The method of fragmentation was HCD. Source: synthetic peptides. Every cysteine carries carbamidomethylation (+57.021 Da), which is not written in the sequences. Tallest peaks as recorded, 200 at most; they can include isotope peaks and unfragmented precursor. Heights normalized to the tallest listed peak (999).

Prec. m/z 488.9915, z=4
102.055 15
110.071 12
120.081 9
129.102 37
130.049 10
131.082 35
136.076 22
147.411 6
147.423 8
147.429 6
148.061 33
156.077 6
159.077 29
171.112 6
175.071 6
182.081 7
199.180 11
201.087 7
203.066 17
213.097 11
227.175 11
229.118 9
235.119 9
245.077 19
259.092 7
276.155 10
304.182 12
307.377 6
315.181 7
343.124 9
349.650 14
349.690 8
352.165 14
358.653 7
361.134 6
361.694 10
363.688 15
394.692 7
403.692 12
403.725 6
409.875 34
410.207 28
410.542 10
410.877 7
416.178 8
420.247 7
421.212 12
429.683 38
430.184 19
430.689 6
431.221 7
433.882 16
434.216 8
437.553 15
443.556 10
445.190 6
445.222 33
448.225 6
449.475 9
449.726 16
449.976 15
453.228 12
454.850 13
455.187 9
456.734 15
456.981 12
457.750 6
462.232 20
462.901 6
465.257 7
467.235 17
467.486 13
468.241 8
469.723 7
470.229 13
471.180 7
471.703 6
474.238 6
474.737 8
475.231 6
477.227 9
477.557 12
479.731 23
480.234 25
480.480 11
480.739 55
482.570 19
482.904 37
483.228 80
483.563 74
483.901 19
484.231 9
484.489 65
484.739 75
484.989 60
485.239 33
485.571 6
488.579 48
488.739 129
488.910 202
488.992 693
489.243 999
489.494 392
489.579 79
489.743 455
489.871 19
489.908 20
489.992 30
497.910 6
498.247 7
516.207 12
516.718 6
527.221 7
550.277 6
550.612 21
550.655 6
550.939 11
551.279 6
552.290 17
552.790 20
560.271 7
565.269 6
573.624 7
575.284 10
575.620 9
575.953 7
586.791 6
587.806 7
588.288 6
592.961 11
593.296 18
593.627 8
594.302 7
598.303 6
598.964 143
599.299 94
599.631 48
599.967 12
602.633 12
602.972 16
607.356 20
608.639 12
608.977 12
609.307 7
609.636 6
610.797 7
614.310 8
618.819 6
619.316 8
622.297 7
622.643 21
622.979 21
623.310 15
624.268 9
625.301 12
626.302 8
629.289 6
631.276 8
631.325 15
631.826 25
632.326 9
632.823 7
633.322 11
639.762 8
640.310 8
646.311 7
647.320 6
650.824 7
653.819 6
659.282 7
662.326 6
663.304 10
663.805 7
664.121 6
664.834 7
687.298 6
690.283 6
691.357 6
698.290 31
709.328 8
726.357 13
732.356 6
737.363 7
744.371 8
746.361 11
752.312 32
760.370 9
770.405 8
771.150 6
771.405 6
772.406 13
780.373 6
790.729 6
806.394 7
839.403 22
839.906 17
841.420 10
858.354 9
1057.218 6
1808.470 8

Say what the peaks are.
102.055 -> immonium E | 130.049 -> y1-H2O | 131.082 -> a2 | 136.076 -> immonium Y | 148.061 -> y1 | 159.077 -> b2 | 276.155 -> y2 | 409.875 -> b12(3+) | 410.207 -> b12(3+) isotope | 410.542 -> b12(3+) 2nd isotope | 410.877 -> b12(3+) 3rd isotope | 443.556 -> b13(3+) | 449.475 -> y15(4+) | 449.726 -> y15(4+) isotope | 449.976 -> y15(4+) 2nd isotope | 462.232 -> y3 | 467.235 -> y16(4+) | 467.486 -> y16(4+) isotope | 483.228 -> b5-NH3 | 484.231 -> b5-NH3 isotope | 484.489 -> parent-H2O(4+) | 484.739 -> parent-NH3(4+) | 484.989 -> parent-NH3(4+) isotope | 485.239 -> parent-NH3(4+) 2nd isotope | 488.992 -> parent(4+) | 489.243 -> parent(4+) isotope | 489.494 -> parent(4+) 2nd isotope | 489.743 -> parent(4+) 3rd isotope | 497.910 -> b14(3+) | 498.247 -> b14(3+) isotope | 575.284 -> y14(3+) | 575.620 -> y14(3+) isotope | 575.953 -> y14(3+) 2nd isotope | 598.964 -> y15(3+) | 599.299 -> y15(3+) isotope | 599.631 -> y15(3+) 2nd isotope | 599.967 -> y15(3+) 3rd isotope | 602.633 -> b16(3+) | 602.972 -> b16(3+) isotope | 614.310 -> b12(2+) | 622.643 -> y16(3+) | 622.979 -> y16(3+) isotope | 623.310 -> y16(3+) 2nd isotope | 625.301 -> y4 | 626.302 -> y4 isotope | 663.304 -> y11(2+) | 663.805 -> y11(2+) isotope | 664.834 -> b13(2+) | 737.363 -> b14-H2O(2+) | 746.361 -> b14(2+) | 839.403 -> b15(2+) | 839.906 -> b15(2+) isotope

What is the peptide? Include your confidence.
SAANRKGPSKDDTYWKE, probability 99%